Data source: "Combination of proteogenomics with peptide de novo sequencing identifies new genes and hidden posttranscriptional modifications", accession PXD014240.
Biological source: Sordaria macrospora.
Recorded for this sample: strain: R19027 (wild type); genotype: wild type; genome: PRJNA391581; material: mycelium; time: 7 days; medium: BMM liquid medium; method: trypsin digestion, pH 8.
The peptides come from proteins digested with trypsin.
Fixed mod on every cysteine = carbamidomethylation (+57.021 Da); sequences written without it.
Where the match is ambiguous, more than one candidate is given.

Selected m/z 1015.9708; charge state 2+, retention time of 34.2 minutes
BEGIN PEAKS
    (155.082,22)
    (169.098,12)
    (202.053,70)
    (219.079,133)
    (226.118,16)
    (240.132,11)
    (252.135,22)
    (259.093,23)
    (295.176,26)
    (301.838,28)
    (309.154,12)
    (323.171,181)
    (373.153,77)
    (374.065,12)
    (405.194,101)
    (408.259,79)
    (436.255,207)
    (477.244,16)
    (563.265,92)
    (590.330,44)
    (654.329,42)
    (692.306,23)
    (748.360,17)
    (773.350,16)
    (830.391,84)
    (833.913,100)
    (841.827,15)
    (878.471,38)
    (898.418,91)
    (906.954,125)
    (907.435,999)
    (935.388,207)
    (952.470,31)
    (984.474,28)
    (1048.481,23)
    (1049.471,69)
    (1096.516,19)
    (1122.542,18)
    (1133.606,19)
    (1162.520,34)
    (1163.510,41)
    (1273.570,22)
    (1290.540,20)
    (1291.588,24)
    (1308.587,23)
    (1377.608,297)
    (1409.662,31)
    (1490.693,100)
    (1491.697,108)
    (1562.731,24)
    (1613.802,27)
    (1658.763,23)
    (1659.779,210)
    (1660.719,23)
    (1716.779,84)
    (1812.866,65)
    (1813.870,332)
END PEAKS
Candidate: AM[+15.9949]PGPAISQNIGGEEGTKEE (confidence 99%)
Modifications: oxidation on M2
Formula: C83H135N23O34S
Error: +0.4 ppm
Explained intensity: 43%
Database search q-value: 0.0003
Protein match: Conidiation-specific protein 6 (SMACR_05208, A0A8S8ZSI3)
Observed mass: 2029.927 Da
Peptide ends: one end was not made by the enzyme
Order taken from the database: A1-M2, P3-G4, P5-A6, S8-Q9, G12-E14, G16-T17, K18-E20
Interpreted peaks: 155.08: b2-CH4SO | 219.08: b2 | 226.12: internal GPA | 252.14: b3-CH4SO | 259.09: y2-H2O | 309.15: b4-CH4SO | 323.17: internal PGPA | 373.15: b4 | 405.19: y3 | 436.26: internal PGPAI | 477.24: b6-CH4SO | 563.27: y5 | 590.33: b7-CH4SO | 654.33: b7 | 692.31: y6 | 898.42: y18-NH3++ | 935.39: y9 | 1048.48: y10 | 1162.52: y11 | 1273.57: y12-NH3 | 1377.61: y13 | 1490.69: y14 | 1491.70: y14 M+1 | 1562.73: b17-CH4SO | 1658.76: y16 | 1812.87: y18